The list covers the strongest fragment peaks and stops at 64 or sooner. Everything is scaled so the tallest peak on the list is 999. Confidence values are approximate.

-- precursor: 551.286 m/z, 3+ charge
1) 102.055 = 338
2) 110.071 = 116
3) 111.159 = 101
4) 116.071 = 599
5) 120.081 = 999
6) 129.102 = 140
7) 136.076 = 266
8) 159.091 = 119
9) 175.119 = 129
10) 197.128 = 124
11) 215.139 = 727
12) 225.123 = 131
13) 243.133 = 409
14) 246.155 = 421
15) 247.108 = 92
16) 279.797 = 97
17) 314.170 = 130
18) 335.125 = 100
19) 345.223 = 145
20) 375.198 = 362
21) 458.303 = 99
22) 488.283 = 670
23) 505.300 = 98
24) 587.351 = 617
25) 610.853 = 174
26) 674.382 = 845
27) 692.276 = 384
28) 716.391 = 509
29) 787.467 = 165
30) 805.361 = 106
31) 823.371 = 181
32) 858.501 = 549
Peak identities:
y1 175.119
y2 246.155
y3 375.198
y4 488.283
y5 587.351
y6 716.391
b7 823.371
b6-H2O 692.276
b7-H2O 805.361
a1 102.055
int. AEL 314.170
immonium H 110.071
immonium W 159.091
Top candidate: EWGHAELLEVLEAR (prob. 99%)
Elemental formula: C74H114N20O23
Monoisotopic mass: 1650.8366 Da
Explained intensity: 41%
Protein's organism: Mus musculus
Precursor neutral mass: 1650.836 Da
Stretches of unproven order: E1-L7

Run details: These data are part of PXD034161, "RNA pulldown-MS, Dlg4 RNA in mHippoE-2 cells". Organism: Mus musculus. Conditions of this sample: strain: mHippoE-2; material: hippocampal cell line lysate; extract: RNA pulldown, streptavidin-agarose, biotin elution. Proteins were proteolysed with trypsin. The peptides were measured on Q Exactive HF.